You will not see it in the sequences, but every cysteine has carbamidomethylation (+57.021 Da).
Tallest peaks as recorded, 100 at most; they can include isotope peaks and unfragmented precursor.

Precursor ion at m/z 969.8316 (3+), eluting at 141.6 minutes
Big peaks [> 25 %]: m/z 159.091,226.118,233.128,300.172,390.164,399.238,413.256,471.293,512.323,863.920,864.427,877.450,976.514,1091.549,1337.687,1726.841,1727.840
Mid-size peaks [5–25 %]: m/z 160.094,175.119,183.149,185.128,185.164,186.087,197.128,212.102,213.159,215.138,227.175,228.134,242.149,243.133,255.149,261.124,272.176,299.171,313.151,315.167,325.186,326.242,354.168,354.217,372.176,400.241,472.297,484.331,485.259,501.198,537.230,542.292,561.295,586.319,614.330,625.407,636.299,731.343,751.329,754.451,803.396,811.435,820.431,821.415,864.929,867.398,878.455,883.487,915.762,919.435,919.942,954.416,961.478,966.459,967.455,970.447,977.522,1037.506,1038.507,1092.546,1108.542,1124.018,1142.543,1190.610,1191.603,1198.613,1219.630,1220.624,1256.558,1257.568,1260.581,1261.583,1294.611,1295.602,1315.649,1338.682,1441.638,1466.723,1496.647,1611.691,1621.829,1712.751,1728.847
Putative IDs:
#1 VLWLLEELGQPYEFVDVGPHDPQVK [99%]
Modifications: none; Elemental formula: C137H203N31O39; Precursor mass error: -4.3 ppm; Bond coverage: 16 of 24; Precursor neutral mass: 2906.473 Da; Order not shown by the fragments: V1-L2, L8-Q10, P11-Y12, P19-H20, P22-K25
Identified fragments:
- immonium W, 159.091
- immonium W+i, 160.094
- a2, 185.164
- int GQ, 186.087
- b2, 213.159
- int LE-28, 215.138
- int QP, 226.118
- int LL, 227.175
- int QV, 228.134
- int PY-28, 233.128
- int LE, 243.133
- int PY, 261.124
- int LW-28, 272.176
- int LGQ, 299.171
- int LW, 300.172
- int PQV, 325.186
- int LEE-18, 354.168
- int LEE, 372.176
- int PYE, 390.164
- b3, 399.238
- b3+i, 400.241
- int LWL, 413.256
- y4, 471.293
- y4+i, 472.297
- a4, 484.331
- int LLEE, 485.259
- b4, 512.323
- int PYEF, 537.230
- int WLLE, 542.292
- y5, 586.319
- b5, 625.407
- int PYEFV, 636.299
- int PYEFVD, 751.329
- b6, 754.451
- y7-17, 803.396
- y7, 820.431
- y15(2+), 863.920
- y15(2+)+i, 864.427
- y15(2+)+2i, 864.929
- y8, 877.450
- y8+i, 878.455
- b7, 883.487
- y16-17(2+), 919.435
- y16-17(2+)+i, 919.942
- y9, 976.514
- y9+i, 977.522
- y10, 1091.549
- y10+i, 1092.546
- y11, 1190.610
- y11+i, 1191.603
- y12, 1337.687
- y12+i, 1338.682
- y13, 1466.723
- y15, 1726.841
- y15+i, 1727.840
- y15+2i, 1728.847

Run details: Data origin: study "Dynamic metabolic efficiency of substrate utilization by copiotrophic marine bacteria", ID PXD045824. Species in the dataset: Alteromonas macleodii and Ruegeria pomeroyi DSS-3. Sample conditions: strain: DSS-3; material: cells; medium: glucose + acetate. The proteins were cleaved with trypsin. The mass spectrometer was Orbitrap Fusion.